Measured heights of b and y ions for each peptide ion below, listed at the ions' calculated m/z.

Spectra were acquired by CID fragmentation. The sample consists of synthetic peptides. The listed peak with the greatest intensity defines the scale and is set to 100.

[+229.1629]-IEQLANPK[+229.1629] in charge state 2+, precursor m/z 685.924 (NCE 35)
343.254 19 b1
376.276 18 y1
386.250 3 y5^2
472.297 36 b2
473.328 100 y2
587.371 19 y3
600.355 46 b3
658.409 44 y4
713.440 36 b4
771.493 22 y5
784.477 38 b5
898.520 77 b6
899.551 31 y6
995.572 2 b7
1028.594 31 y7

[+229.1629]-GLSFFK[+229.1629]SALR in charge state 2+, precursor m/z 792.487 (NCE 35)
287.192 23 b1
288.203 7 y2
359.240 9 y3
400.276 36 b2
402.269 4 y5^2
446.272 15 y4
475.803 8 y6^2
487.308 34 b3
549.337 15 y7^2
569.855 30 b6^2
592.853 9 y8^2
613.371 28 b7^2
634.376 58 b4
648.889 68 b8^2
649.395 53 y9^2
705.431 100 b9^2
781.445 16 b5
803.530 23 y5
950.598 39 y6
1097.667 42 y7
1138.703 20 b6
1184.699 62 y8
1225.734 18 b7
1296.772 22 b8
1297.783 34 y9
1409.856 77 b9

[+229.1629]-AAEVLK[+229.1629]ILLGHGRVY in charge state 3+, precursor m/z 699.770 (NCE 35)
301.207 10 b1
372.244 7 b2
437.251 2 y3
494.272 14 y4
501.287 24 b3
514.306 3 y9^2
535.852 98 b6^2
592.394 90 b7^2
600.355 47 b4
631.331 21 y5
648.936 100 b8^2
688.353 38 y6
692.935 5 y10^2
705.478 16 b9^2
713.440 16 b5
733.989 50 b10^2
749.477 17 y11^2
799.011 38 y12^2
801.437 38 y7
802.519 33 b11^2
831.029 22 b12^2
863.532 17 y13^2
899.051 40 y14^2
914.521 28 y8
1027.605 22 y9